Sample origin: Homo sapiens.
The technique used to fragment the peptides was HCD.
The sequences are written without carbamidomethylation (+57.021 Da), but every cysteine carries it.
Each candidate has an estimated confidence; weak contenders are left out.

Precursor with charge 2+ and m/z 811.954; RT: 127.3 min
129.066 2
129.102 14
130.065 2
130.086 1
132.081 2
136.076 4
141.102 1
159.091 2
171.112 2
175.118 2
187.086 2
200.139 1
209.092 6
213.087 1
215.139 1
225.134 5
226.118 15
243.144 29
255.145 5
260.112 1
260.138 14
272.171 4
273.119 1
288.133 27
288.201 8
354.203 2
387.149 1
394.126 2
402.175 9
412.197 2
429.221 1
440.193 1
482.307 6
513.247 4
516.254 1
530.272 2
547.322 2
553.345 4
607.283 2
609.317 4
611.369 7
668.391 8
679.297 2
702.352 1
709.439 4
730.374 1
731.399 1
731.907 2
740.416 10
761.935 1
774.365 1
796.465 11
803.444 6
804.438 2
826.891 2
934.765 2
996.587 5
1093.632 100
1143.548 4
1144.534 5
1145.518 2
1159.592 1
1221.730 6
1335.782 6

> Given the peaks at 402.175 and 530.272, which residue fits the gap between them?
Delta = 128.097; match: lysine (K) (residue mass 128.095).

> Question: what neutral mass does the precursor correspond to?
1621.893 Da, obtained as 2 × (m/z − 1.00728).

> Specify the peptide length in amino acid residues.
Its length is 15 residues.

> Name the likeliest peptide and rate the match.
1) TWNKPSLSGVAPLPR, high

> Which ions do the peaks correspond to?
159.09 is imm W | 171.11 is internal-VA | 175.12 is y1 | 243.14 is internal-NK | 255.15 is y2-NH3 | 260.14 is a2 | 272.17 is y2 | 288.13 is b2 | 402.18 is b3 | 429.22 is internal-WNK | 482.31 is y4 | 513.25 is b4-NH3 | 530.27 is b4 | 547.32 is y11(2+) | 553.35 is y5 | 609.32 is b5-H2O | 611.37 is y12(2+) | 668.39 is y13(2+) | 709.44 is y7 | 796.47 is y8 | 803.44 is p-NH3(2+) | 996.59 is y10 | 1093.63 is y11 | 1221.73 is y12 | 1335.78 is y13

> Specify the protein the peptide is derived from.
Host cell factor 1 (HCFC1, P51610), residues 241 to 255.

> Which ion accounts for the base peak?
That's y11 at m/z 1093.632, in other words the last 11 residues (PSLSGVAPLPR), charge 1+.